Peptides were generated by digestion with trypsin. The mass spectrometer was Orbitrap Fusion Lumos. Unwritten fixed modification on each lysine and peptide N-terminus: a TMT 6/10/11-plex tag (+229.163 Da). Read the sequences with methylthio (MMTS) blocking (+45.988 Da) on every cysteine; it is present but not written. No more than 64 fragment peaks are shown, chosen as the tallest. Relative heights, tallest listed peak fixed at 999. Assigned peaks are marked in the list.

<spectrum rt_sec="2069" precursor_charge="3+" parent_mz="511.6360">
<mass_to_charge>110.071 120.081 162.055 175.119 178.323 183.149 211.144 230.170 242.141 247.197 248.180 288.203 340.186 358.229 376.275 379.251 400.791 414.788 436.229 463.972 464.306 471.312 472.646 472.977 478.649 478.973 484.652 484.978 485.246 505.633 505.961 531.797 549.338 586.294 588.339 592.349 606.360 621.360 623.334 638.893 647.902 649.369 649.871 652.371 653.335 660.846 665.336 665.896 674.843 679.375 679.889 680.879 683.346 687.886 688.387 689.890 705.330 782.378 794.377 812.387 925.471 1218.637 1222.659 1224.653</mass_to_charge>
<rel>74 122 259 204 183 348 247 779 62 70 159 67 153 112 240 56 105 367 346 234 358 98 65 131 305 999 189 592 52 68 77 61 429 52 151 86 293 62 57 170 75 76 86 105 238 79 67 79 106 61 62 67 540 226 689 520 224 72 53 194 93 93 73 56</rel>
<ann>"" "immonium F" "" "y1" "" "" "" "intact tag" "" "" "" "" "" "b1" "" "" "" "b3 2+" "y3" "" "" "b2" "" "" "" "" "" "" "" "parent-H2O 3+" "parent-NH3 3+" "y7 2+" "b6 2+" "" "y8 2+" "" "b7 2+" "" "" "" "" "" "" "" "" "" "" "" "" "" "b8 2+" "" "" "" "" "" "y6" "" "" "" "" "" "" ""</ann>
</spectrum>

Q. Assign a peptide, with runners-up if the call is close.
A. {"QLKPGDNFR": "99%"}

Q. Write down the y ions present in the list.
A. y1, y3, y6, y7 and y8.

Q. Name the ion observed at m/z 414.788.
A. The ion observed at m/z 414.788 is b3 2+. It represents the first 3 residues (QLK), charge 2+.

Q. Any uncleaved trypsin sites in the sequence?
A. Missed cleavages: none.

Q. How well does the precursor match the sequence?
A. m/z calculated: 511.6365. Resulting error: -1.0 ppm.